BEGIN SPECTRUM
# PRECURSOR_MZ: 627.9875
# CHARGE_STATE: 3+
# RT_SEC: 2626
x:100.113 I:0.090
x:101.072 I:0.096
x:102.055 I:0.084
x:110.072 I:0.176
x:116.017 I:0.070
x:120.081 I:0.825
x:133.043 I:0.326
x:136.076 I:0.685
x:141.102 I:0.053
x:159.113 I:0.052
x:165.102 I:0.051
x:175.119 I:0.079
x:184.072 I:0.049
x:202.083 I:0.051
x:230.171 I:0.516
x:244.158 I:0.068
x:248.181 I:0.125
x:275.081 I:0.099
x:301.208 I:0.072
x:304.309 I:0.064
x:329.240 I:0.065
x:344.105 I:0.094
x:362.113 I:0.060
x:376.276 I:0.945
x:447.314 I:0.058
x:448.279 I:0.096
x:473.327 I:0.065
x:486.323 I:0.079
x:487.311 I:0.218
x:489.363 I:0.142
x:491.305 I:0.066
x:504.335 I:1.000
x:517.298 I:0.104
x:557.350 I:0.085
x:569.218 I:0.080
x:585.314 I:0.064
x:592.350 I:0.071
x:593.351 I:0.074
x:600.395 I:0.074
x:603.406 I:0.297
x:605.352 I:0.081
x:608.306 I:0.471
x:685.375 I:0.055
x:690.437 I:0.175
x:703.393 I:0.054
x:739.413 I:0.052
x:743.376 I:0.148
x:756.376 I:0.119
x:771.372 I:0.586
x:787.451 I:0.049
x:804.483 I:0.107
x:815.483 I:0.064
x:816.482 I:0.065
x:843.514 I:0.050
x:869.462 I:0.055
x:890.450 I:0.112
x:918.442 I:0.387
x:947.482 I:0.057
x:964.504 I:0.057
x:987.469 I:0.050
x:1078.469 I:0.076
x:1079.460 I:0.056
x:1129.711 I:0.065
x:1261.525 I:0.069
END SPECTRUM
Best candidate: [TMT6plex]-AFC[Carbamidomethyl]YFC[Carbamidomethyl]NSVQK[TMT6plex] 0.99
Precursor error: +4.7 ppm | Share of listed intensity explained: 75% | Backbone bonds with an ion: 10 of 10 | Organism: Rattus norvegicus | Measured neutral mass: 1880.941 Da | Residues the ladder does not order: none
Ions assigned: Imm-Q = 101.072, Imm-F = 120.081, Imm-C(cam) = 133.043, Imm-Y = 136.076, int(NS-H2O) = 184.072, int(NS) = 202.083, intact tag = 230.171, y2-NH3²⁺ = 244.158, int(C[Carbamidomethyl]N) = 275.081, b1 = 301.208, int(C[Carbamidomethyl]NS-H2O) = 344.105, int(C[Carbamidomethyl]NS) = 362.113, y1 = 376.276, b2 = 448.279, y2-H2O = 486.323, y2-NH3 = 487.311, y2 = 504.335, y3 = 603.406, b3 = 608.306, y4 = 690.437, a4 = 743.376, b4 = 771.372, y5-NH3 = 787.451, y5 = 804.483, a5 = 890.450, b5 = 918.442, y6-NH3 = 947.482, y6 = 964.504, b6 = 1078.469, b8-H2O = 1261.525

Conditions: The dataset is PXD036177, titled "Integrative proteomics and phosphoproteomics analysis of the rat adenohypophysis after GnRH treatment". The sample derives from Rattus norvegicus. The sample: material: adenohypophysis; multiplexed conditions: negative control and GnRH (gonadorelin) treated. Protein cleavage by trypsin. The instrument in this experiment was Q Exactive HF; ions were fragmented by HCD.